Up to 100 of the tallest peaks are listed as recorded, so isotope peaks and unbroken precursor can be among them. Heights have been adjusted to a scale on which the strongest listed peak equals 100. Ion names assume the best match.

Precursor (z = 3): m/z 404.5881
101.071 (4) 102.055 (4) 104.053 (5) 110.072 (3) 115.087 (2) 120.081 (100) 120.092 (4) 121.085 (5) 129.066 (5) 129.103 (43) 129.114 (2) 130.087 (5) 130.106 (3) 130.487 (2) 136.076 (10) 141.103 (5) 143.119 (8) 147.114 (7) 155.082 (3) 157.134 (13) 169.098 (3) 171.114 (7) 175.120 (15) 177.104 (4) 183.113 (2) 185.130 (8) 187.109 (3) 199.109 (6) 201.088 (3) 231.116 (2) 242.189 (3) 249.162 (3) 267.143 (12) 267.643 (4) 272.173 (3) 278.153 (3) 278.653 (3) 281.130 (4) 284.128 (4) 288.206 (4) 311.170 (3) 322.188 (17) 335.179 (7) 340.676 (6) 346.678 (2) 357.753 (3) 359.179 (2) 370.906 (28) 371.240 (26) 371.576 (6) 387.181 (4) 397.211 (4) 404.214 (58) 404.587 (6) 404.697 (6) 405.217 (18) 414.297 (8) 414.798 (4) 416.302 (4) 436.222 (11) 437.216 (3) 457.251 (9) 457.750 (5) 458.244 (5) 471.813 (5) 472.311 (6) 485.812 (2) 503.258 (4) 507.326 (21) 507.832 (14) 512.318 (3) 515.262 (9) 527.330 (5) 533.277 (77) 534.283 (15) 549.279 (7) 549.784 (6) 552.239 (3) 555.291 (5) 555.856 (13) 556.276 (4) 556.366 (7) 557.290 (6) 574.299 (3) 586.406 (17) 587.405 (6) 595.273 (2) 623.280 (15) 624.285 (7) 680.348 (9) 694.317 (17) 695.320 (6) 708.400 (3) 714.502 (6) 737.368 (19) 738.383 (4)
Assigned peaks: 175.120 [y1 +R], 288.206 [y2 +L], 416.302 [y3 +K], 586.406 [y5 +GL], 714.502 [y6 +K], 357.753 [y6^2], 414.297 [y7^2 +L], 471.813 [y8^2 +D], 507.326 [y9^2 +A], 555.856 [y10^2 +P], 370.906 [y10^3], 199.109 [b2 +TP], 171.114 [a2], 404.587 [p^3], 129.114 [immonium R], 371.240 [y10^3 M+1], 371.576 [y10^3 M+2], 414.798 [y7^2 M+1], 472.311 [y8^2 M+1], 507.832 [y9^2 M+1], 587.405 [y5 M+1]
Proposed sequence: TPADLKGLKLR (99%)
PTMs: none
Calculated monoisotopic mass: 1210.7398 Da
Precursor mass error: +2.2 ppm
Explained intensity: 23%
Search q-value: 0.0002
Source protein: DctP family TRAP transporter solute-binding subunit (GFC01_00345, A0A6N7IM54)
Residues: 195-205
Observed mass: 1210.742 Da
Order taken from the database: G7-L8

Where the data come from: Sample source (organism): Desulfofundulus sp. TPOSR. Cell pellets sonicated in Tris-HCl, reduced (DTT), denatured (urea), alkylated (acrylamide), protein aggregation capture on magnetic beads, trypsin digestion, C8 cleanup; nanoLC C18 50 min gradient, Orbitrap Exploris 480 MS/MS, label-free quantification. Experimental condition: strain: TPOSR (DSM 110707); genome: GCF_011393055.1; material: cells; treatment: lactate (20 mM) as electron donor; time: mid-exponential phase. Peptides were generated by digestion with trypsin. Which instrument and fragmentation? Orbitrap Exploris 480 and HCD.